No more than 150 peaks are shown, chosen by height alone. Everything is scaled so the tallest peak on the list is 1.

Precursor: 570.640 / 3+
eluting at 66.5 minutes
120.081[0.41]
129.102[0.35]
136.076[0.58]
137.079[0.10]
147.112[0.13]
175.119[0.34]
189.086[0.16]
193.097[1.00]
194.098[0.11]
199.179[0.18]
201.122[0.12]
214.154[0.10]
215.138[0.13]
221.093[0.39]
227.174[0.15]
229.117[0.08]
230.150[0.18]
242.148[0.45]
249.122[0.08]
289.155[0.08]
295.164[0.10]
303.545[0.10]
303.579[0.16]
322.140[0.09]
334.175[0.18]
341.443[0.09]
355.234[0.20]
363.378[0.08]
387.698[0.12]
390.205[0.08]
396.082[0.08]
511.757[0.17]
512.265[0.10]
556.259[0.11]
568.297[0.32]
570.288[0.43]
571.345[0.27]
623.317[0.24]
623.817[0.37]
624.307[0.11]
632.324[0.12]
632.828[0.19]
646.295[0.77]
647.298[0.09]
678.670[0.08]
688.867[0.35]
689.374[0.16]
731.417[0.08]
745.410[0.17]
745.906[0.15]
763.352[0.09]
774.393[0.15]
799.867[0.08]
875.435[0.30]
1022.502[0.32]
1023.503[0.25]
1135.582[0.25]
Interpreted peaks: 175.12 (y1 +R); 646.30 (y5); 774.39 (y6 +K); 387.70 (y6++); 875.44 (y7 +T); 1022.50 (y8 +F); 511.76 (y8++); 1135.58 (y9 +I); 568.30 (y9++); 632.32 (y10++ +Q); 688.87 (y11++ +L); 745.41 (y12++ +L); 221.09 (b2 +GY); 334.18 (b3 +L); 623.32 (y10-H2O++); 623.82 (y10-NH3++); 193.10 (a2); 199.18 (LL-CO internal); 214.15 (LQ-CO internal); 227.17 (LL internal); 230.15 (TK internal); 242.15 (LQ internal); 249.12 (FT internal); 355.23 (LLQ internal); 120.08 (imm(F)); 136.08 (imm(Y)); 137.08 (imm(Y) 13C); 194.10 (a2 13C); 647.30 (y5 13C); 689.37 (y11++ 13C); 745.91 (y12++ 13C); 1023.50 (y8 13C)
Best hit: GYLLQIFTKPMQDR - 0.99
Chemical formula: C78H124N20O21S
Monoisotopic mass: 1708.8971 Da
Intensity explained: 72%
Backbone bonds with an ion: 9 of 13
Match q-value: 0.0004
Taxon: Bos taurus
Measured neutral mass: 1708.898 Da
Order not shown by the fragments: G1-Y2, P10-D13

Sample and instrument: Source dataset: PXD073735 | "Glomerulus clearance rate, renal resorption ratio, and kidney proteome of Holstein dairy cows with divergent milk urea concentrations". Organism of origin: Bos taurus. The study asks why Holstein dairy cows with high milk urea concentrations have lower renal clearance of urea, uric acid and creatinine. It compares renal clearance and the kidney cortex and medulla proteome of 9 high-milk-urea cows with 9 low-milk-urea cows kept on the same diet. Experimental condition: strain: German Holstein; material: kidney cortex and medulla; medium: total mixed ration, 15% crude protein. Proteins were proteolysed with trypsin. Measured on Q Exactive HF.